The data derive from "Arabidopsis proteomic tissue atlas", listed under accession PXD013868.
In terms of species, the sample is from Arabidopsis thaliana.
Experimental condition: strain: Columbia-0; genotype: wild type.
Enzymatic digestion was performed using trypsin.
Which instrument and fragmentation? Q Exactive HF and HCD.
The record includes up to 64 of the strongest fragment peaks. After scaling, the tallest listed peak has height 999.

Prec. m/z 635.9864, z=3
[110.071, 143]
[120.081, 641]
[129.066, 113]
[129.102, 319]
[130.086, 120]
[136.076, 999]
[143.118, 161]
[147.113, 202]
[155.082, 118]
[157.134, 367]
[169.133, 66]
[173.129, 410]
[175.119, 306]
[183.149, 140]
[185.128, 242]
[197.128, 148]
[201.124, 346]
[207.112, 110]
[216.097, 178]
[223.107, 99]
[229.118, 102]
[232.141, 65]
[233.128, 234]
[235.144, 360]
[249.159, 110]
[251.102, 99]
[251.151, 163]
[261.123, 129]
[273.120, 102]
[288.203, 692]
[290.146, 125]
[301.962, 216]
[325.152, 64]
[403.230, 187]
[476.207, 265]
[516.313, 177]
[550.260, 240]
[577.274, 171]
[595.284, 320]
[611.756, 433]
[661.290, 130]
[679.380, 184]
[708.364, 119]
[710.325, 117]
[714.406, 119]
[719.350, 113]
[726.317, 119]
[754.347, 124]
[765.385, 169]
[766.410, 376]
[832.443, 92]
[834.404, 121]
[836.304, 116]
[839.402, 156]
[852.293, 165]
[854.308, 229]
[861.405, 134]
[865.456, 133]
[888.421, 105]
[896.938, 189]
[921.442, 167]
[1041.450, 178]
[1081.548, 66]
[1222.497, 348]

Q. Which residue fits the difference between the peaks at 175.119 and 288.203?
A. Difference 113.084, in line with leucine or isoleucine (L/I) (residue mass 113.084).

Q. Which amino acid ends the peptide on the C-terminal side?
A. The residue is arginine (R).

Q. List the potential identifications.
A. IANM(+15.99)LHETDVSYLDLR (confidence 0.99)

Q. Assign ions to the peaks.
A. 110.071 -> immonium H, 136.076 -> immonium Y, 157.134 -> a2, 175.119 -> y1, 185.128 -> b2, 288.203 -> y2, 403.230 -> y3, 516.313 -> y4, 679.380 -> y5, 766.410 -> y6, 861.405 -> y14 2+, 888.421 -> y15-NH3 2+, 896.938 -> y15 2+, 1081.548 -> y9

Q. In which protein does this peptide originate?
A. Sister chromatid cohesion protein SCC2 (SCC2, A5HEI1), residues 78 to 93 (shared; other genes: 3).

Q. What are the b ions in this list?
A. b2.

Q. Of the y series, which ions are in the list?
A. y1, y2, y3, y4, y5, y6, y9, y14 and y15.

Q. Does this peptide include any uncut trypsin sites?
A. The peptide contains none.